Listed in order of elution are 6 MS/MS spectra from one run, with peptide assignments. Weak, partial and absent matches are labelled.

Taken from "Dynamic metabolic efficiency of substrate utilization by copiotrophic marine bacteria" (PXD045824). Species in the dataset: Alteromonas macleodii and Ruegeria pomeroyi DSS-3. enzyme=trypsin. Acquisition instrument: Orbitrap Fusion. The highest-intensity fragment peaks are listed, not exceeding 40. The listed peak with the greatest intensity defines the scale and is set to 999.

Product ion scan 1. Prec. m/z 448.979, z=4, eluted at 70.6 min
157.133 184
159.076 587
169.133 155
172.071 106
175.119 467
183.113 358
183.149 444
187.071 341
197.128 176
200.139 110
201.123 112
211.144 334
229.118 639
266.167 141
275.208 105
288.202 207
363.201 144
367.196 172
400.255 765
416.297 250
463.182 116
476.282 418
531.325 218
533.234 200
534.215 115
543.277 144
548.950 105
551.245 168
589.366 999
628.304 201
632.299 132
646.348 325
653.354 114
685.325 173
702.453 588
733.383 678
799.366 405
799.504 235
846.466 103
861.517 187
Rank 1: FGVRDAEGNLSDDKLR picked at isotope +1
Probability: 0.95
Formula: C75H122N24O27
Calculated mass: 1790.8911 Da
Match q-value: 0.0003
Source protein: Glutamate synthase family protein (SPO3272, Q5LND9)
Peak labels: {"y1": 175.119, "y3-NH3++": 200.139, "y4++": 266.167, "y2": 288.202, "y6++": 367.196, "y3": 416.297, "y4": 531.325, "y15+++": 548.950, "y5": 646.348, "y6": 733.383, "y7": 846.466}

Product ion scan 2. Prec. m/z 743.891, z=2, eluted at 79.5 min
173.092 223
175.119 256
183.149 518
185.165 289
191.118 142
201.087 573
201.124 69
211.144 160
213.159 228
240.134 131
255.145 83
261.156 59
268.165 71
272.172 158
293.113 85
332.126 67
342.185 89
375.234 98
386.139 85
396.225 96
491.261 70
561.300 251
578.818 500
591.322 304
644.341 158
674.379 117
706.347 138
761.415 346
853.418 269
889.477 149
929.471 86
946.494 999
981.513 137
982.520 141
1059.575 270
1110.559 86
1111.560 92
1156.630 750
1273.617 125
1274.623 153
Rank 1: IVYEKFDGYVPR picked at isotope +1
Probability: 0.99
Formula: C71H104N16O19
Calculated mass: 1484.7664 Da
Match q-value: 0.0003
Source protein: Oligopeptide ABC transporter, periplasmic oligopeptide-binding protein (SPO1210, Q5LU48)
Peak labels: {"y1": 175.119, "a2": 185.165, "b2": 213.159, "y2-NH3": 255.145, "y2": 272.172, "y8++": 491.261, "y5": 591.322, "y6": 706.347, "y7": 853.418, "y8": 981.513, "y8 13C": 982.520, "y9": 1110.559, "y9 13C": 1111.560, "y10": 1273.617, "y10 13C": 1274.623}

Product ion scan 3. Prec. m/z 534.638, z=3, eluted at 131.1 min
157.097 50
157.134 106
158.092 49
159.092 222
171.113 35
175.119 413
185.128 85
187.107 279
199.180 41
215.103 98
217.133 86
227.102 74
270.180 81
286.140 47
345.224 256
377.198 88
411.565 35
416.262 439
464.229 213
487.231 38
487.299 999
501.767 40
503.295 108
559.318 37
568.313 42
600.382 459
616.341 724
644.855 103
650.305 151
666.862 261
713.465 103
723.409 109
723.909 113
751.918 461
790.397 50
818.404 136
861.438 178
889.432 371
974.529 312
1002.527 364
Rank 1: VGLTPEGAAALIAAGLR, carrying a sodium ion in place of a proton (+21.982 Da) at an undetermined site
Probability: 0.90
Source protein: Saccharopine dehydrogenase [NAD(+), L-lysine-forming] (lkr, Q5LNA5)
Peak labels: {"b2": 157.097, "int(AL-CO)": 157.134, "y1-NH3": 158.092, "int(GL)": 171.113, "y1": 175.119, "int(AL)": 185.128, "b3": 270.180, "y3": 345.224, "y4": 416.262, "y5": 487.299, "y6": 600.382, "y13++": 616.341, "y14++": 666.862, "y7": 713.465, "y15++": 723.409, "y15++ 13C": 723.909, "y16++": 751.918, "b9": 818.404, "a10": 861.438, "b10": 889.432, "a11": 974.529, "b11": 1002.527}

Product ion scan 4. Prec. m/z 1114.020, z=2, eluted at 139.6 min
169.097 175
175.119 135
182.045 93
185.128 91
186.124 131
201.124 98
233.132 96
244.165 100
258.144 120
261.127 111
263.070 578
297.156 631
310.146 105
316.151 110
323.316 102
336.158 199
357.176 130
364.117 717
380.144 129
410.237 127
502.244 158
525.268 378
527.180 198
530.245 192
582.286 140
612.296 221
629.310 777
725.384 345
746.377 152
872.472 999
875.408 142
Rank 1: LSDPAQLDGLMDLAAYTDM(ox)IG picked at isotope +1
Probability: 0.70
Alternative assignments: LSDPAQLDGLM(ox)DLAAYTDMIG picked at isotope +1 (prob. 0.10); something unlisted (prob. 0.20)
Too few site-determining ions to place the modification firmly.
Peak labels (first sequence): {"b2": 201.124, "b3": 316.151, "y3": 336.158, "b6": 612.296, "b7": 725.384}

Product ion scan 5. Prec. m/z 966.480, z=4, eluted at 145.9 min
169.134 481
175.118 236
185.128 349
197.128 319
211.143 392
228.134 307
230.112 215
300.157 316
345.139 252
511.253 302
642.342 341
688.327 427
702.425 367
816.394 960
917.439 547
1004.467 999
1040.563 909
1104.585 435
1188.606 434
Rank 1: ALDSAALAEQIAAVLTHPDAALQM(ox)AN(deam)AALSTGAPDATER
Probability: 0.25
Alternative assignments: ALDSAALAEQ(deam)IAAVLTHPDAALQM(ox)ANAALSTGAPDATER (prob. 0.10); ALDSAALAEQIAAVLTHPDAALQ(deam)M(ox)ANAALSTGAPDATER (prob. 0.10); ALDSAALAEQIAAVLTHPDAALQM(ox)ANAALSTGAPDATER picked at isotope +1 (prob. 0.10); something unlisted (prob. 0.45)
The 1 Da shift has two readings: isotope or deamidation.
Peak labels (first sequence): {"y1": 175.118, "b2": 185.128, "y4-NH3++": 230.112, "b3": 300.157, "int(DSAA)": 345.139, "b6-H2O": 511.253, "b7": 642.342, "y6": 688.327, "y8": 816.394, "y9": 917.439, "y10": 1004.467, "y12": 1188.606}

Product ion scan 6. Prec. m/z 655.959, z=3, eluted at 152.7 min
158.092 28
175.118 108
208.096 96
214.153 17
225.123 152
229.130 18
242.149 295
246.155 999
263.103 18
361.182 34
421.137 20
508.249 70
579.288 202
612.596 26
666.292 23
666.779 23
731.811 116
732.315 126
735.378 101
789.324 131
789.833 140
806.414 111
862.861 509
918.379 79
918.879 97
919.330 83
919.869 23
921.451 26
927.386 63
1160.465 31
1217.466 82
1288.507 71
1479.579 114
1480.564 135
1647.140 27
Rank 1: LQFDMSAETDAGVAFDAR with a sodium ion in place of a proton (+21.982 Da); the site is not settled
Probability: 0.90
Source protein: Outer membrane porin (SPO3430, Q5LMY2)
Peak labels: {"y1-NH3": 158.092, "y1": 175.118, "a2": 214.153, "b2-NH3": 225.123, "y2-NH3": 229.130, "b2": 242.149, "y2": 246.155, "int(FD)": 263.103, "y3": 361.182, "y4": 508.249, "y5": 579.288, "y13++": 666.292, "y14++": 731.811, "y14++ 13C": 732.315, "y7": 735.378, "y15++": 789.324, "y8": 806.414, "y16++": 862.861, "y17-NH3++": 918.379, "y17-NH3++ 13C": 918.879, "b12": 1288.507}